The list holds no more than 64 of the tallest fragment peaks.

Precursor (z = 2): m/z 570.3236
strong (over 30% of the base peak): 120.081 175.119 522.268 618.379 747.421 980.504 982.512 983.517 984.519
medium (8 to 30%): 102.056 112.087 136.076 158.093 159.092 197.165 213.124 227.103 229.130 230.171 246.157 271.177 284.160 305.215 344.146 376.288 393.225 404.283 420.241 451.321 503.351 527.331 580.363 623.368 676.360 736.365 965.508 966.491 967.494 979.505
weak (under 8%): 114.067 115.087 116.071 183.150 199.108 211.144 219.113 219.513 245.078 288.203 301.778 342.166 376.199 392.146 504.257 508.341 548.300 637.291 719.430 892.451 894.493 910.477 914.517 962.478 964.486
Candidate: (+304.21)-VVDEFAR
Certainty: 99%
Modifications: a TMTpro tag on the N-terminus | Formula: C45[13C]7H83N11[15N]2O15 | Bond coverage: 6 of 6 | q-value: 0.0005 | Observed mass: 1138.633 Da | Order taken from the database: none
Interpreted peaks: immonium E (102.056), immonium R-NH3 (112.087), immonium F (120.081), y1-NH3 (158.093), y1 (175.119), int. FA (219.113), y2-NH3 (229.130), int. DE (245.078), y2 (246.157), tag ion (305.215), int. VDE (344.146), y3-NH3 (376.199), a1 (376.288), int. DEF (392.146), y3 (393.225), b1 (404.283), b2 (503.351), y4-H2O (504.257), y4 (522.268), b3 (618.379), y5 (637.291), a4 (719.430), y6 (736.365), b4 (747.421), b5 (894.493)

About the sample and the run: The sample is from Arabidopsis thaliana. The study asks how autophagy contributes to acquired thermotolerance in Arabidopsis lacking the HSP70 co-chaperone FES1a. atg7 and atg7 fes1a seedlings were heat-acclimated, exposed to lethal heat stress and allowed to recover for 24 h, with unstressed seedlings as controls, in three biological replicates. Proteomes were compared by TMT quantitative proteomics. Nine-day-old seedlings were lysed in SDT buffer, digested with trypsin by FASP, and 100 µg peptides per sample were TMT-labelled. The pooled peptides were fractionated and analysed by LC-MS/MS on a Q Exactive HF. Sample details: material: seedlings; medium: MS solid medium. The protease here was trypsin. Tandem mass spectra were obtained on Q Exactive HF by means of HCD fragmentation.